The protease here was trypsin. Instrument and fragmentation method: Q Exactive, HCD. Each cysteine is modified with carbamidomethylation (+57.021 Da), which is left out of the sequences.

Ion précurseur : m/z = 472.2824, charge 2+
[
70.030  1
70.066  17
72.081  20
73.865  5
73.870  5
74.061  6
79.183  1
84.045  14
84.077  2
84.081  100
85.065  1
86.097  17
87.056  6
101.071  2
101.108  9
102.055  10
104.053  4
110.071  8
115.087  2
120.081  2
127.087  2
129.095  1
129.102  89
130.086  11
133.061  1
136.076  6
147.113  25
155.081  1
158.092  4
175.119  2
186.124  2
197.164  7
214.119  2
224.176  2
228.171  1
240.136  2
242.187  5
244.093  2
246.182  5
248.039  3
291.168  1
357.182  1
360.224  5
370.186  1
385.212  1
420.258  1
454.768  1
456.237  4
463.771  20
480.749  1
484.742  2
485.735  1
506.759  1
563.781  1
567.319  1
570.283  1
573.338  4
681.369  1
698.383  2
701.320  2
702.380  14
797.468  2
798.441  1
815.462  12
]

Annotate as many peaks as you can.
84.081 is imm(K-NH3); 129.102 is y1-H2O; 147.113 is y1; 72.081 is imm(V); 463.771 is p-NH3++; 86.097 is imm(L/I); 84.045 is imm(E-H2O); 702.380 is y6; 815.462 is y7; 130.086 is y1-NH3; 102.055 is imm(E); 101.108 is a1; 87.056 is imm(N); 360.224 is y3; 246.182 is y2; 242.187 is b2; 573.338 is y5; 698.383 is b6; 224.176 is b2-H2O; 567.319 is b5-NH3; 228.171 is y2-H2O; 798.441 is y7-NH3

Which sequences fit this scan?
KLENVNVK
Confidence: high, 99%

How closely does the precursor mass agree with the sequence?
+0.4 ppm, based on a calculated m/z of 472.2822.

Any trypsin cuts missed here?
1, C-terminal to K1.

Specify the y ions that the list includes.
y1, y2, y3, y5, y6 and y7.